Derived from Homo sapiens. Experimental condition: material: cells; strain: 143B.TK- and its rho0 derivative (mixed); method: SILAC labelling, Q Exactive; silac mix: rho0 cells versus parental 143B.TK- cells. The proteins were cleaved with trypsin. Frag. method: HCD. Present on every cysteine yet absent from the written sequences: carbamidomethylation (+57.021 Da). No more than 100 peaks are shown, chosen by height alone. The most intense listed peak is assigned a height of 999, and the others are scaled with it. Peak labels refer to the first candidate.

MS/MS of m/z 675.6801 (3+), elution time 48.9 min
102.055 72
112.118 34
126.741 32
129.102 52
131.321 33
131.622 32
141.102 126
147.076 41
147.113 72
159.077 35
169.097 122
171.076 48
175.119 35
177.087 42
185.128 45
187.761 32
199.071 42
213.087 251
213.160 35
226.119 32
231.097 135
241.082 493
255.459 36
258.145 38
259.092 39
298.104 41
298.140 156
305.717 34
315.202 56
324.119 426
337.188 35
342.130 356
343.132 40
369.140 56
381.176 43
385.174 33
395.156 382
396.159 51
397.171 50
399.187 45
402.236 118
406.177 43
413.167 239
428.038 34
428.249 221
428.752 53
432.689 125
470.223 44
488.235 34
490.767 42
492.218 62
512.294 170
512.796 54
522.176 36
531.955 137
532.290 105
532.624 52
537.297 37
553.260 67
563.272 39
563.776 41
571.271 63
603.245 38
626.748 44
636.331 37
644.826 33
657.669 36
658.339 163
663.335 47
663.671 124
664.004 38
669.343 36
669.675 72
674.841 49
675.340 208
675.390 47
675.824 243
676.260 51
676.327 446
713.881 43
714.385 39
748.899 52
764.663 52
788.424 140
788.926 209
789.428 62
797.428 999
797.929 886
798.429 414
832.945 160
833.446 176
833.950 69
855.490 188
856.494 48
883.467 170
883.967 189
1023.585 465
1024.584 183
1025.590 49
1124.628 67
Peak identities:
147.113  y1
315.202  y3
402.236  y4
855.490  y8
428.249  y8++
1023.585  y10
512.294  y10++
1124.628  y11
748.899  y15++
797.428  y16++
832.945  y17++
883.467  y18++
129.102  y1-H2O
788.424  y16-H2O++
669.675  p-H2O+++
298.140  int PAE
399.187  int ETAP
470.223  int PAETA
571.271  int PAETAT
102.055  imm(E)
428.752  y8++ M+1
512.796  y10++ M+1
788.926  y16-H2O++ M+1
789.428  y16-H2O++ M+2
797.929  y16++ M+1
798.429  y16++ M+2
833.446  y17++ M+1
833.950  y17++ M+2
856.494  y8 M+1
883.967  y18++ M+1
1024.584  y10 M+1
1025.590  y10 M+2
Proposed sequence: (+43.01)-SETAPAETATPAPVEKSPAK (90%)
Modified residues: carbamylation on the N-terminus
Monoisotopic mass: 2024.0062 Da
Error: +6.0 ppm
Explained intensity: 48%
From protein: Histone H1.5 (H1-5, P16401)
Taxon: Homo sapiens
Observed mass: 2024.018 Da
Residues whose order the peaks leave open: S1-E2, A6-A9, P11-A12, P13-K16, P18-A19